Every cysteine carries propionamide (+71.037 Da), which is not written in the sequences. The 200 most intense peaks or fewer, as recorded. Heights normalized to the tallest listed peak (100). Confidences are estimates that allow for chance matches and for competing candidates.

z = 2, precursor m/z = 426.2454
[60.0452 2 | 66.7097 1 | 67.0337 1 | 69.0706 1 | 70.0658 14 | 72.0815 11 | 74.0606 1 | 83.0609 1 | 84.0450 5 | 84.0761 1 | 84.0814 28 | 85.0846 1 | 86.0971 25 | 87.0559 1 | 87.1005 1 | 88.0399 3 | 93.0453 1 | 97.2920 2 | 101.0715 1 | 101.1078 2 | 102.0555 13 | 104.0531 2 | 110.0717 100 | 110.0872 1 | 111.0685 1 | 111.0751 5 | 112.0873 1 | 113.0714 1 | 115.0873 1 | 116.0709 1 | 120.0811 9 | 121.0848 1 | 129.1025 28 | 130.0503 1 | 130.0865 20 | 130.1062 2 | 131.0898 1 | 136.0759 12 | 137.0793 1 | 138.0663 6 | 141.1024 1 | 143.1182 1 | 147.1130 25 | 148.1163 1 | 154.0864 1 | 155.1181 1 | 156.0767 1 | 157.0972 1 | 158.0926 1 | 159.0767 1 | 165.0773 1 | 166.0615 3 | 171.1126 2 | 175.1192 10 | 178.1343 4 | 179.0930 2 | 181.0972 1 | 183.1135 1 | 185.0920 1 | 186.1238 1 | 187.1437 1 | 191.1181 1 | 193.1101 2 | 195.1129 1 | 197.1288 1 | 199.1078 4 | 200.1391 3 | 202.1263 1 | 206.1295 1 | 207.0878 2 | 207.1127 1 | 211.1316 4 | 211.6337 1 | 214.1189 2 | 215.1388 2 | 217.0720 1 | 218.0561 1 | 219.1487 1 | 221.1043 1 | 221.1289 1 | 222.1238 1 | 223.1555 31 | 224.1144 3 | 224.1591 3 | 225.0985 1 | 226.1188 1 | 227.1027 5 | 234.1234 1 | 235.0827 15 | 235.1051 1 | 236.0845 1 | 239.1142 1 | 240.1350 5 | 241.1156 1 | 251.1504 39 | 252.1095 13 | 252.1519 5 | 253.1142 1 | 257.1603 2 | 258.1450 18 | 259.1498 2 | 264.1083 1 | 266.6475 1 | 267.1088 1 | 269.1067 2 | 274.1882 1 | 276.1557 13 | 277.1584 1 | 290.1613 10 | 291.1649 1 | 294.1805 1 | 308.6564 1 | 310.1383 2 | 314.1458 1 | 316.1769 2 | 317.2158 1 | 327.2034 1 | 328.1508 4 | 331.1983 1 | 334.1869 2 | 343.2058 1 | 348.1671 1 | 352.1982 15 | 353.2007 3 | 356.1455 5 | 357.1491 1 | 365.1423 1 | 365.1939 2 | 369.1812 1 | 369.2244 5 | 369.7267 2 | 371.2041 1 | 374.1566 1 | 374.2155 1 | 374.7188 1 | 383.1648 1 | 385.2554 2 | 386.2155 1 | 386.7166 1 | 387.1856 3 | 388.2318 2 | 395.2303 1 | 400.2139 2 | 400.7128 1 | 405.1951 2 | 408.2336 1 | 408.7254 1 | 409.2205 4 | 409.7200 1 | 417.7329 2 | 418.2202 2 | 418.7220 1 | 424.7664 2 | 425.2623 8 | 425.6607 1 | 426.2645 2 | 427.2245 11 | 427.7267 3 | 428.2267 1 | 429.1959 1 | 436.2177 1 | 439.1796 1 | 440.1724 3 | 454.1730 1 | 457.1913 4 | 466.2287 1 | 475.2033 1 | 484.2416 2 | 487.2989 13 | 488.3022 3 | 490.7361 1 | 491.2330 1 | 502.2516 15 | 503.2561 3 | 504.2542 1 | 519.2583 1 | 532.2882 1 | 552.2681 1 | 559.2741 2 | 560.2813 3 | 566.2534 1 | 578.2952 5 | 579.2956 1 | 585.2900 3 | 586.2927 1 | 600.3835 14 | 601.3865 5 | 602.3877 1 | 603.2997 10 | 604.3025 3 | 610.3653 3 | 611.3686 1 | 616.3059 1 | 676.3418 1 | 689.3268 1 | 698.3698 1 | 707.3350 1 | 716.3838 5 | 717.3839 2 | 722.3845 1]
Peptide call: NHIVNVR
How sure: 0.99
Calculated mass: 850.4773 Da
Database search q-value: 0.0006
Protein: Multimerin-1 (MMRN1, Q13201)
Protein positions: 461-467
Protein's organism: Homo sapiens
Observed mass: 850.476 Da
Residues the ladder does not order: none
Fragment ions:
m/z 72.0815: V immonium
m/z 86.0971: L/I immonium
m/z 87.0559: a1
m/z 87.1005: L/I immonium M+1
m/z 110.0717: H immonium
m/z 111.0751: H immonium M+1
m/z 112.0873: R-NH3 immonium
m/z 158.0926: y1-NH3
m/z 175.1192: y1
m/z 224.1144: a2
m/z 235.0827: b2-NH3
m/z 236.0845: b2-NH3 M+1
m/z 252.1095: b2
m/z 253.1142: b2 M+1
m/z 257.1603: y2-NH3
m/z 274.1882: y2
m/z 327.2034: int IVN
m/z 348.1671: b3-NH3
m/z 365.1939: b3
m/z 369.2244: y6^2+
m/z 369.7267: y6^2+ M+1
m/z 371.2041: y3-NH3
m/z 388.2318: y3
m/z 417.7329: precursor-NH3^2+
m/z 487.2989: y4
m/z 488.3022: y4 M+1
m/z 600.3835: y5
m/z 601.3865: y5 M+1
m/z 602.3877: y5 M+2
Another precursor seems to contribute: HMNGYGSHTFK (3+), giving y1 147.1130, b2 269.1067, y2 294.1805, y3 395.2303, b4 440.1724, y4 532.2882, y6 676.3418

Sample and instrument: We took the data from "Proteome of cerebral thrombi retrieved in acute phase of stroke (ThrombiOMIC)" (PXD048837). Taxon: Homo sapiens. Recorded for this sample: material: cerebral thrombus; clinical group: acute ischemic stroke with large vessel occlusion; treatment: mechanical thrombectomy; extract: gel portion 130-40 kDa, in-gel tryptic digest. Digestion protease: trypsin. Instrument and fragmentation method: Q Exactive, HCD.